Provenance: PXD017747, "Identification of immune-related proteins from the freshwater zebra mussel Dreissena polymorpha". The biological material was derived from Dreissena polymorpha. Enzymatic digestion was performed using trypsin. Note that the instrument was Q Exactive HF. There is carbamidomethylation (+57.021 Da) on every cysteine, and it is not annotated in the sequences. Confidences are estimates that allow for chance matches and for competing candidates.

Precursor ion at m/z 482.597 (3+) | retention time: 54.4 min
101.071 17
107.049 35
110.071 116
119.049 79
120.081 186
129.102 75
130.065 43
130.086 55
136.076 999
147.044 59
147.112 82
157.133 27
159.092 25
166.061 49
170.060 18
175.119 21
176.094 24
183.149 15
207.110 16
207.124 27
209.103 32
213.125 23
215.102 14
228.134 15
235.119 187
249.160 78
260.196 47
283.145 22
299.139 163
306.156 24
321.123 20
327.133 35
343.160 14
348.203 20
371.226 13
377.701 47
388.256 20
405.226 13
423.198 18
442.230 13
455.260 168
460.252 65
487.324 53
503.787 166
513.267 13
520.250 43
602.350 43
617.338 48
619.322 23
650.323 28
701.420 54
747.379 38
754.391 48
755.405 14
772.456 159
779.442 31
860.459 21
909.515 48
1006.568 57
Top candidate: YYIPHAVDVQIK
Confidence in the match: high, 99%
Modified residues: none; Formula: C69H104N16O18; Monoisotopic mass: 1444.7715 Da; Share of listed intensity explained: 72%; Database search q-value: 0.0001; Organism: Dreissena polymorpha; Residues the ladder does not order: none
Fragment assignments: 101.07 [Q immonium], 110.07 [H immonium], 129.10 [y(1)-H2O], 130.09 [y(1)-NH3], 136.08 [Y immonium], 147.11 [y(1)], 207.12 [PH-CO internal], 209.10 [HA internal], 215.10 [VD internal], 228.13 [VQ internal], 235.12 [PH internal], 260.20 [y(2)], 299.14 [a(2)], 306.16 [PHA internal], 327.13 [b(2)], 343.16 [DVQ internal], 348.20 [IPH internal], 371.23 [y(3)-NH3], 388.26 [y(3)], 405.23 [PHAV internal], 423.20 [HAVD internal], 442.23 [VDVQ internal], 455.26 [y(8)(2+)], 487.32 [y(4)], 503.79 [y(9)(2+)], 520.25 [PHAVD internal], 602.35 [y(5)], 619.32 [PHAVDV internal], 701.42 [y(6)], 772.46 [y(7)], 909.52 [y(8)], 1006.57 [y(9)]